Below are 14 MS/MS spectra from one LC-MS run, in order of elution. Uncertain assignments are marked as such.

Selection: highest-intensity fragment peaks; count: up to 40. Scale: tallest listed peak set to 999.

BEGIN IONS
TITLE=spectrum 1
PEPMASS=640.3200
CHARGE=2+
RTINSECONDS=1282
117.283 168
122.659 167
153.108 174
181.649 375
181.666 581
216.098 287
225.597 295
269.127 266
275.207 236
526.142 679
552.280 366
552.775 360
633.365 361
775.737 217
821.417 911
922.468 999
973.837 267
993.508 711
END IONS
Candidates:
1. ASQATGMATADKK, 0.90
Matched intensity: 61% | Bond coverage: 5 of 12
Annotated peaks: 922.468 y9+, 821.417 y8+, 993.508 y10+, 552.280 y11-H2O++, 633.365 y6+, 552.775 y11-NH3++, 216.098 int SQ, 269.127 b3-H2O+, 275.207 y2+

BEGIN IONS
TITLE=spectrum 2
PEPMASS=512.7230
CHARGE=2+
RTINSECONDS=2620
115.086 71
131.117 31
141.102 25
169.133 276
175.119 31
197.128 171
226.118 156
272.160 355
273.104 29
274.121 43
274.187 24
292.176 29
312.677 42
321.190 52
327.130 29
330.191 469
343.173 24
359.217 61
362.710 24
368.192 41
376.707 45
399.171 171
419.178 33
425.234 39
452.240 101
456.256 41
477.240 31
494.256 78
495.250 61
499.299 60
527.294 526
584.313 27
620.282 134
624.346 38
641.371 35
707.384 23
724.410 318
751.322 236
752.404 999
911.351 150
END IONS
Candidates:
1. IC[+57.0215]MGC[+57.0215]EVR, 0.90
Matched intensity: 12% | Bond coverage: 5 of 7
Annotated peaks: 751.322 y6+, 911.351 y7+, 620.282 y5+, 274.121 b2+, 175.119 y1+, 274.187 y2+

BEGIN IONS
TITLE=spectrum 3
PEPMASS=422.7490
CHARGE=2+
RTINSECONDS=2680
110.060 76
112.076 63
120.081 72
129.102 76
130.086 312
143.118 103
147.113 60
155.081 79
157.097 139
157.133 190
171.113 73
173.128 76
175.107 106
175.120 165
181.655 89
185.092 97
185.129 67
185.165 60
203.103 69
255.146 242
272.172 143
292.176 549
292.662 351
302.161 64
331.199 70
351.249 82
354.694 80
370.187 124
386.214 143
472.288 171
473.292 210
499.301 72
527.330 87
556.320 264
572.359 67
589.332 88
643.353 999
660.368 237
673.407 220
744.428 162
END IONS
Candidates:
1. ALATEIAR, 0.90
Matched intensity: 27% | Bond coverage: 3 of 7
Annotated peaks: 643.353 y6-NH3+, 660.368 y6+, 157.133 a2+, 175.120 y1+, 589.332 y5+, 185.129 b2+

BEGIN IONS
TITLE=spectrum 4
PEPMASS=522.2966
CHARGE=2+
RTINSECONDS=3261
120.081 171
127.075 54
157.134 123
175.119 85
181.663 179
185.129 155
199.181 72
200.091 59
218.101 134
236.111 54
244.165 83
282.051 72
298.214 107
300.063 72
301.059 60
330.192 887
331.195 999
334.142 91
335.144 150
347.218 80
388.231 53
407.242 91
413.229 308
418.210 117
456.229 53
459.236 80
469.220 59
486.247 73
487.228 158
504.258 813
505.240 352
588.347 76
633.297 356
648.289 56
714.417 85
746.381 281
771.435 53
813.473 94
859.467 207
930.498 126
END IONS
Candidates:
1. IALIESQGGR, 0.99
Matched intensity: 35% | Bond coverage: 6 of 9
Annotated peaks: 504.258 y5+, 633.297 y6+, 746.381 y7+, 859.467 y8+, 487.228 y5-NH3+, 185.129 b2+, 930.498 y9+, 157.134 a2+, 298.214 b3+, 175.119 y1+, 486.247 y5-H2O+

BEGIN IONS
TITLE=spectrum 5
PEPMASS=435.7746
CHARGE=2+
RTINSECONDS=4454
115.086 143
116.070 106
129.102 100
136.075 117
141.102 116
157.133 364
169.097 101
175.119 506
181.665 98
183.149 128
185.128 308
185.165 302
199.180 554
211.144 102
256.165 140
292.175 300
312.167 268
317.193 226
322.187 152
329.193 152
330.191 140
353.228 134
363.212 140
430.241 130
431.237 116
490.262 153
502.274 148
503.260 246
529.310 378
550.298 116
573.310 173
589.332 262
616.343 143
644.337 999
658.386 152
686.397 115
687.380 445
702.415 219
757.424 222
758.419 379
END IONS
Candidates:
1. VIVNAGIGK, 0.60
Annotated peaks: 185.165 a2+, 658.386 y7+, 129.102 y1-H2O+
Probable co-eluting peptide: IIDVTPGR (2+), giving 175.119 y1+, 329.193 y3+, 430.241 y4+, 529.310 y5+, 644.337 y6+, 757.424 y7+

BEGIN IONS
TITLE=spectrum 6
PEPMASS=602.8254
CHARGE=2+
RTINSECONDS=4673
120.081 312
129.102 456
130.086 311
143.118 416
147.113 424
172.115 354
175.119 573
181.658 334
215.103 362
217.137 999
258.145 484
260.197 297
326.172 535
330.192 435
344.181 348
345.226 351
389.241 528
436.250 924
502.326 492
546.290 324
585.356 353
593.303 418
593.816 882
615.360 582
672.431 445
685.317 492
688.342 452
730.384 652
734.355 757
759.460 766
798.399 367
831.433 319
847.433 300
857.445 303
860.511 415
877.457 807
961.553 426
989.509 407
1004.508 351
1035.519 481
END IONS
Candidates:
1. QDTTSAVLLEK, 0.99
Matched intensity: 34% | Bond coverage: 7 of 10
Annotated peaks: 593.816 precursor-H2O++, 759.460 y7+, 389.241 y3+, 502.326 y4+, 685.317 b7-H2O+, 258.145 y2-H2O+, 129.102 y1-H2O+, 672.431 y6+, 961.553 y9+, 147.113 y1+, 860.511 y8+, 798.399 b8-H2O+, 130.086 y1-NH3+

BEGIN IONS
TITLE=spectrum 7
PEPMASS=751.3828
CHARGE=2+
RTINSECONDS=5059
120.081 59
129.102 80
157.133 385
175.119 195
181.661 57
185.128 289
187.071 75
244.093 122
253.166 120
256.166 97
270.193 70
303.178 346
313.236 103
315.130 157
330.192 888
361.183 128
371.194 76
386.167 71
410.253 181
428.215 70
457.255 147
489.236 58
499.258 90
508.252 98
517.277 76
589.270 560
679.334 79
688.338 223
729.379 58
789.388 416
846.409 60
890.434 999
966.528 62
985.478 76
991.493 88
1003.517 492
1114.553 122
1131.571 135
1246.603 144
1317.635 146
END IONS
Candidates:
1. ALADQLTTVGNDAGR, 0.99
Matched intensity: 67% | Bond coverage: 10 of 14
Annotated peaks: 890.434 y9+, 589.270 y6+, 1003.517 y10+, 789.388 y8+, 157.133 a2+, 303.178 y3+, 185.128 b2+, 688.338 y7+, 175.119 y1+, 315.130 int ADQ, 1317.635 y13+, 1246.603 y12+, 1131.571 y11+, 1114.553 y11-NH3+, 244.093 int DQ, 256.166 b3+, 371.194 b4+, 187.071 int AD, 386.167 int VGND, 428.215 int LADQ

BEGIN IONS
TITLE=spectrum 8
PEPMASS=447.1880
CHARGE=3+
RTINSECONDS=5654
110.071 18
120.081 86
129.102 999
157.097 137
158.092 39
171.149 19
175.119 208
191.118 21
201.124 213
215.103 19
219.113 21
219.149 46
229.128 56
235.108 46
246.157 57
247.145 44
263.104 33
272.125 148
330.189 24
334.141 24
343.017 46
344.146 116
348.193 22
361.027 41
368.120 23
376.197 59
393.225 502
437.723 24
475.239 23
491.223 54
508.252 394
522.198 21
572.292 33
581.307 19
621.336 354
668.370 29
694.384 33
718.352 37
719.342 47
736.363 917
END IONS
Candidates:
1. DDHPGMDPNWR, 0.90
Matched intensity: 7% | Bond coverage: 5 of 10
Annotated peaks: 175.119 y1+, 158.092 y1-NH3+, 572.292 y4+, 475.239 y3+, 368.120 b3+, 522.198 b5+, 110.071 imm(H)
Probable co-eluting peptide: GVDLDFAR (2+), giving 157.097 b2+, 246.157 y2+, 272.125 b3+, 393.225 y3+, 508.252 y4+, 621.336 y5+, 736.363 y6+

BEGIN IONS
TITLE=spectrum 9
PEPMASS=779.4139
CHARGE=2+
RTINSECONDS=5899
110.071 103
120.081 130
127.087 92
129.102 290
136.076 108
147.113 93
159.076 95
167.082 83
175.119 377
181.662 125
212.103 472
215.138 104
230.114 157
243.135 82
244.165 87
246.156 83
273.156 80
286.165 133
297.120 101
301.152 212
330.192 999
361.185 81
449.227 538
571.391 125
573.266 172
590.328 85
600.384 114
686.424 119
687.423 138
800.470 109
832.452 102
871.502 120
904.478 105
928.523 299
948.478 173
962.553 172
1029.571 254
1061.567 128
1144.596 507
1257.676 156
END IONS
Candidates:
1. ASAAIDTGAAEQLLAR, 0.99
Matched intensity: 40% | Bond coverage: 11 of 15
Annotated peaks: 1144.596 y11+, 212.103 b3-H2O+, 175.119 y1+, 928.523 y9+, 1029.571 y10+, 301.152 b4+, 230.114 b3+, 1257.676 y12+, 871.502 y8+, 600.384 y5+, 800.470 y7+, 159.076 b2+, 246.156 y2+, 273.156 a4+

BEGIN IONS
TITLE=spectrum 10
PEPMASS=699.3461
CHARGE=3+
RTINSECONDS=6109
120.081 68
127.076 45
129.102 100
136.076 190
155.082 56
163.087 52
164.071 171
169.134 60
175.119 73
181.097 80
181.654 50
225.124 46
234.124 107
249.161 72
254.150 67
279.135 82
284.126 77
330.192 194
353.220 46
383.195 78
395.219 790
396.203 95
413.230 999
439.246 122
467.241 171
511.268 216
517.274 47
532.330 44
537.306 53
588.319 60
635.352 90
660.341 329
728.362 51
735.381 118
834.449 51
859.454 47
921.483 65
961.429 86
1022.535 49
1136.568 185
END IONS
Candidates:
1. ADKTTQTIYIDADPGEVMK, 0.60
Annotated peaks: 660.341 y6+, 136.076 imm(Y), 129.102 y1-H2O+, 961.429 y9+, 728.362 b7-H2O+, 1022.535 b9+, 859.454 b8+

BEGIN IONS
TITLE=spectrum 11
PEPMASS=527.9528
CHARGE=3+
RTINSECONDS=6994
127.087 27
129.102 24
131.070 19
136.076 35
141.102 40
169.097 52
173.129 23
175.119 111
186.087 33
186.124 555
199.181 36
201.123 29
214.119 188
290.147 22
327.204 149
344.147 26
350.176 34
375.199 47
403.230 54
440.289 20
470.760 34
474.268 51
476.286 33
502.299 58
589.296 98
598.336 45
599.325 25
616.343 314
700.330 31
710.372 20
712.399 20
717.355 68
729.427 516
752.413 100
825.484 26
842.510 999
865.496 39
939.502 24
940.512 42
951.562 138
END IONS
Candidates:
1. KPIQMPGLQDVAER, 0.90
Matched intensity: 15% | Bond coverage: 7 of 13
Annotated peaks: 175.119 y1+, 752.413 b7+, 589.296 y5+, 717.355 y6+, 474.268 y4+, 375.199 y3+, 598.336 b5+, 865.496 b8+, 350.176 y6-H2O++, 700.330 y6-NH3+
Probable co-eluting peptide: NVLLNVIDR (2+), giving 214.119 b2+, 290.147 y2+, 327.204 b3+, 403.230 y3+, 440.289 b4+, 502.299 y4+, 616.343 y5+, 729.427 y6+, 842.510 y7+

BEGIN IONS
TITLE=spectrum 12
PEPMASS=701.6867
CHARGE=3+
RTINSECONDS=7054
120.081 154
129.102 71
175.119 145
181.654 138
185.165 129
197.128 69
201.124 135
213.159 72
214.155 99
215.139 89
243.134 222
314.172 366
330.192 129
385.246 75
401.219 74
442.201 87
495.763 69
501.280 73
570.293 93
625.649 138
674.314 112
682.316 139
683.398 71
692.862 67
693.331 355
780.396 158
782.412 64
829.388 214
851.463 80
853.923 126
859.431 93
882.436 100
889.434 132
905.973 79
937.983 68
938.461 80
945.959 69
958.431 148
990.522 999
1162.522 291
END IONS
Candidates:
1. IVLFSDGKETMPTNPDNPK, 0.60
2. EVPAGGM[+15.9949]MVNHLAFQVSTAK, 0.05
More than one sequence is compatible with the scan.
Annotated peaks for the first candidate: 120.081 imm(F), 185.165 a2+, 882.436 y8+, 570.293 y5+, 213.159 b2+, 129.102 y1-H2O+, 945.959 y17++
Probable co-eluting peptide: QLGFEFGTFSDR (2+), giving 175.119 y1+, 682.316 y6+, 829.388 y7+, 958.431 y8+, 1162.522 y10+

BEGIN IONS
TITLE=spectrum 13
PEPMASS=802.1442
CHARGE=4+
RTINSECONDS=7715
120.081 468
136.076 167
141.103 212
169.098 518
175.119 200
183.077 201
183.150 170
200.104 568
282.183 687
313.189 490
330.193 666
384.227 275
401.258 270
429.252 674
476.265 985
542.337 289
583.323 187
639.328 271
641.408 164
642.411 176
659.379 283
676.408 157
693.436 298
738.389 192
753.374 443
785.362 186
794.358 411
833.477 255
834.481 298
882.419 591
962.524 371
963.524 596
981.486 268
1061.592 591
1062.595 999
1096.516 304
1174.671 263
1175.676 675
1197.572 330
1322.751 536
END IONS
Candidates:
1. AQLAPLVFEGTSFGGALM[+15.9949]TTTDVENYPGFR, 0.90
Matched intensity: 43% | Bond coverage: 12 of 29
Annotated peaks: 476.265 y4+, 282.183 int LAP, 882.419 y7+, 200.104 b2+, 313.189 b3+, 120.081 imm(F), 753.374 y6+, 1197.572 y10+, 1096.516 y9+, 693.436 b7+, 384.227 b4+, 639.328 y5+, 981.486 y8+, 183.077 b2-NH3+, 175.119 y1+, 136.076 imm(Y), 676.408 b7-NH3+

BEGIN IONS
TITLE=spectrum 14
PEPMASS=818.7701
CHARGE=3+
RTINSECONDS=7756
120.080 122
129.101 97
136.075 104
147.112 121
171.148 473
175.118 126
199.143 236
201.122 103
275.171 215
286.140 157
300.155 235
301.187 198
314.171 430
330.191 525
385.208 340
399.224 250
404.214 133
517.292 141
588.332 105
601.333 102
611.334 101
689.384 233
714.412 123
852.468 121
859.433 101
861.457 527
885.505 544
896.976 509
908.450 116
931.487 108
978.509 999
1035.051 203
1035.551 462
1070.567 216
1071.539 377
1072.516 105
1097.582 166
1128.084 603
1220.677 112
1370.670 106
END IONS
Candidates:
1. VVDALYAPLREEPDPVTALEGAK as its M+1 isotope, 0.90
Matched intensity: 76% | Bond coverage: 14 of 22
Annotated peaks: 978.509 y18++, 1128.084 y21++, 885.505 y9+, 861.457 y16++, 896.976 y17++, 171.148 a2+, 1035.551 y19++ M+1, 314.171 b3+, 385.208 b4+, 399.224 int VDAL, 199.143 b2+, 300.155 int DAL, 689.384 y7+, 1070.567 y20++, 275.171 y3+, 1035.051 y19++, 1097.582 y11+, 286.140 int VDA, 517.292 y5+, 404.214 y4+, 147.112 y1+, 588.332 y6+, 136.075 imm(Y), 201.122 y2-NH3+, 129.101 y1-H2O+

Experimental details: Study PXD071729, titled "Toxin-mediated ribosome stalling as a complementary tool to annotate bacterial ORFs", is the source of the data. Sample organism: Mycobacterium tuberculosis H37Rv. Digested with trypsin. Instrument of acquisition: Orbitrap Eclipse.